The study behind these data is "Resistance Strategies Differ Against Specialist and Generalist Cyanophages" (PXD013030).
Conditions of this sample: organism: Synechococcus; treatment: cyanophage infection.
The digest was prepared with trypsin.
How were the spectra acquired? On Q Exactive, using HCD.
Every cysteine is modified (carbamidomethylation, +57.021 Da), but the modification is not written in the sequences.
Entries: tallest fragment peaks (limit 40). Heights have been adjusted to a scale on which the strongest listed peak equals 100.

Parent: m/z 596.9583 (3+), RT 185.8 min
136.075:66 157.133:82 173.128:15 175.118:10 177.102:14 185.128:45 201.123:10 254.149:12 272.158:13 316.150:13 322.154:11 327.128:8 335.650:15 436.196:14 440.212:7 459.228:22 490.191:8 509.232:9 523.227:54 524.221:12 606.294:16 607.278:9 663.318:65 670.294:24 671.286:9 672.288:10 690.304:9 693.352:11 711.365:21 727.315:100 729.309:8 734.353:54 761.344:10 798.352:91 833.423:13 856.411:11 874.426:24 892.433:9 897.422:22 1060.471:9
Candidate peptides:
#1 ALSIDAGTYVAGFSNM[+15.9949]R: 0.99
Modified residues: oxidation on M16
Chemical formula: C77H121N21O26S
Share of listed intensity explained: 86%
Bond coverage: 10 of 16
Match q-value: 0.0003
Observed mass: 1787.853 Da
Ions assigned: 136.075 immonium Y, 157.133 a2, 173.128 int(LS-CO), 175.118 y1, 185.128 b2, 201.123 int(LS), 254.149 b3-H2O, 272.158 b3, 316.150 int(SID), 322.154 y2, 335.650 y5^2, 436.196 y3, 440.212 y8-H2O^2, 459.228 y4-CH4SO, 523.227 y4, 606.294 y5-CH4SO, 663.318 y6-CH4SO, 670.294 y5, 711.365 b8-H2O, 727.315 y6, 734.353 y7-CH4SO, 798.352 y7, 833.423 y8-CH4SO, 874.426 b9-H2O, 892.433 b9, 897.422 y8